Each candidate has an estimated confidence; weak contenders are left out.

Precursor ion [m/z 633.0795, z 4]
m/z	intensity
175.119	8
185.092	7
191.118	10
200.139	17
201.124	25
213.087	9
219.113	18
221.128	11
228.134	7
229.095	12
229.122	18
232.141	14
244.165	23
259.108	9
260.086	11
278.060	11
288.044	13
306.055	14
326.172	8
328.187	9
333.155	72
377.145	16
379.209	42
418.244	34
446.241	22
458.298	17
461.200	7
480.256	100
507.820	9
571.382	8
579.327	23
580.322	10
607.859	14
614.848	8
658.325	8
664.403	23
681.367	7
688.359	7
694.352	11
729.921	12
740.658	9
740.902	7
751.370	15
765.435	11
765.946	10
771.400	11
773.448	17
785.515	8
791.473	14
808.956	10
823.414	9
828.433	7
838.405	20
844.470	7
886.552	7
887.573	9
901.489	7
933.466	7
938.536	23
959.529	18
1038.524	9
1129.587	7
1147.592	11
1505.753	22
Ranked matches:
- FANIPDILELDHLTVSGDVTFGR: 99%
PTMs: none; Explained intensity: 53%; Bond coverage: 15 of 22; Neutral mass: 2528.289 Da
Peak identities: 175.119 = y1; 185.092 = int(PD-CO); 191.118 = a2; 200.139 = int(NI-CO); 201.124 = int(TV); 213.087 = int(PD); 219.113 = b2; 228.134 = int(NI); 232.141 = y2; 260.086 = int(SGD); 326.172 = int(IPD); 333.155 = b3; 379.209 = y3; 418.244 = a4; 446.241 = b4; 480.256 = y4; 579.327 = y5; 658.325 = b6; 694.352 = y6; 751.370 = y7; 771.400 = b7; 823.414 = y15++; 838.405 = y8; 1038.524 = y10; 1147.592 = y21-NH3++

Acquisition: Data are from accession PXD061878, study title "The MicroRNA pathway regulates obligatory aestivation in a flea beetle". Source organism: Psylliodes chrysocephalus. Sample conditions: material: whole body, adult females (pool of 4). Digestion protease: trypsin. The instrument was Q Exactive, and the fragmentation method was HCD.